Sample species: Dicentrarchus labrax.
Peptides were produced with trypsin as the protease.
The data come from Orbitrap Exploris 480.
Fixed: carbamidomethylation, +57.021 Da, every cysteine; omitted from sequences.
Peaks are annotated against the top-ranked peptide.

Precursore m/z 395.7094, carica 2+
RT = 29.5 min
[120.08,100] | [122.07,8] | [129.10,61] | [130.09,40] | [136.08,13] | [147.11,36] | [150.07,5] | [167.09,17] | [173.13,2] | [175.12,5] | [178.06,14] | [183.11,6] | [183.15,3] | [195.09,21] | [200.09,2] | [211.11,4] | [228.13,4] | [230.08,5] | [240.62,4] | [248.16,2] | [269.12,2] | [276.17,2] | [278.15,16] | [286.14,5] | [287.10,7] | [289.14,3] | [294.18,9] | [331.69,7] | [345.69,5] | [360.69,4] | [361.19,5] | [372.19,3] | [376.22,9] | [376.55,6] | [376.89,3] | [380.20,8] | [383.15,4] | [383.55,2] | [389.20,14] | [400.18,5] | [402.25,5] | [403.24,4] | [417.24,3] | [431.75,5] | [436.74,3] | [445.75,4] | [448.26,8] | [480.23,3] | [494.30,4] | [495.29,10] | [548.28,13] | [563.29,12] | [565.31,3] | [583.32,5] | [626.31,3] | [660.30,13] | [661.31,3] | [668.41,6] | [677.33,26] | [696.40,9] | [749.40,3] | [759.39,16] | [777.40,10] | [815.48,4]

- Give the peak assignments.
    147.11 y1
  278.15 y2
  448.26 y4
  563.29 y5
  677.33 y6
  228.13 b2
  400.18 b4
  129.10 y1-H2O
  130.09 y1-NH3
  660.30 y6-NH3
  211.11 b2-NH3
  383.15 b4-NH3
  372.19 a4
  287.10 int NDG

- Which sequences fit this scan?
  LNDGIMK (prob. 99%)

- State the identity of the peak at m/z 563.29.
  That peak, m/z 563.29, is y5: the last 5 residues (DGIMK), charge 1+.

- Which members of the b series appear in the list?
  b2 and b4.

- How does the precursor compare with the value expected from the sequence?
  Taking 395.7100 as the calculated m/z, the error equals -1.6 ppm.

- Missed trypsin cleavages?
  Count: 0.